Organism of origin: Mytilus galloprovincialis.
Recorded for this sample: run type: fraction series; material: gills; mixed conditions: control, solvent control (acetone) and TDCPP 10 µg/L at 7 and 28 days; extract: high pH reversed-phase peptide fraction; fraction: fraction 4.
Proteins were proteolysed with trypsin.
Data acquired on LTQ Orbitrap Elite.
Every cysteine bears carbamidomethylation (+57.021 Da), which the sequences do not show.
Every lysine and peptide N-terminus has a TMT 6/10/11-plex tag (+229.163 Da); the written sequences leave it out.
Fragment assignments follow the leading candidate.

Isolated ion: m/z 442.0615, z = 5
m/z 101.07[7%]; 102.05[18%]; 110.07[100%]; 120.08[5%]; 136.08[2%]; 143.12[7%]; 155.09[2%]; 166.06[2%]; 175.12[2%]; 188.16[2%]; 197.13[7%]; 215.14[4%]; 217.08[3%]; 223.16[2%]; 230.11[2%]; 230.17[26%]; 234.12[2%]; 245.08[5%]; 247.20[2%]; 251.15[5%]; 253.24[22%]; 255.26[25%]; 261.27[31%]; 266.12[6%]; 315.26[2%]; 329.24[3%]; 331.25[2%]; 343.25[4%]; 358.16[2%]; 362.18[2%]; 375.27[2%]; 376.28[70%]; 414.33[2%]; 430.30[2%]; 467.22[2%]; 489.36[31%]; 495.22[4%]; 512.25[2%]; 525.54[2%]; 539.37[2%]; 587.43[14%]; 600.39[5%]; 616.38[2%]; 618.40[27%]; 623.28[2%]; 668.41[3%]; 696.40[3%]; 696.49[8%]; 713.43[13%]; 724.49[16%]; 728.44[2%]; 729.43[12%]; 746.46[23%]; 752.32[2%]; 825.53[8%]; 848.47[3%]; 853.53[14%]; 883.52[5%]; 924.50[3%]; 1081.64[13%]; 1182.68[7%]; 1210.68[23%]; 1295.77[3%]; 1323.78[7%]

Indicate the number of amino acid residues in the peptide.
Its length is 12 residues.

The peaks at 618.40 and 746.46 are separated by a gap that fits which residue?
The residue mass of glutamine (Q) is 128.06, which matches the gap of 128.06.

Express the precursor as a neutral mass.
It comes to 2205.271 Da, via (m/z − 1.00728) × 5.

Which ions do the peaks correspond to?
101.07 is imm Q | 102.05 is imm E | 110.07 is imm H | 217.08 is DE-CO internal | 223.16 is LH-CO internal | 230.17 is cleaved tag | 245.08 is DE internal | 251.15 is LH internal | 266.12 is HQ internal | 358.16 is EID internal | 376.28 is y1 | 489.36 is y2 | 495.22 is HEID internal | 587.43 is b1 | 600.39 is y3-H2O | 618.40 is y3 | 696.49 is a2 | 724.49 is b2 | 728.44 is y4-H2O | 729.43 is y4-NH3 | 746.46 is y4 | 825.53 is a3 | 853.53 is b3 | 883.52 is y5 | 1081.64 is b5 | 1182.68 is a6 | 1210.68 is b6 | 1295.77 is a7 | 1323.78 is b7

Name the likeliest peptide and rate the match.
- KHEIDELHQEIK, very high, 99%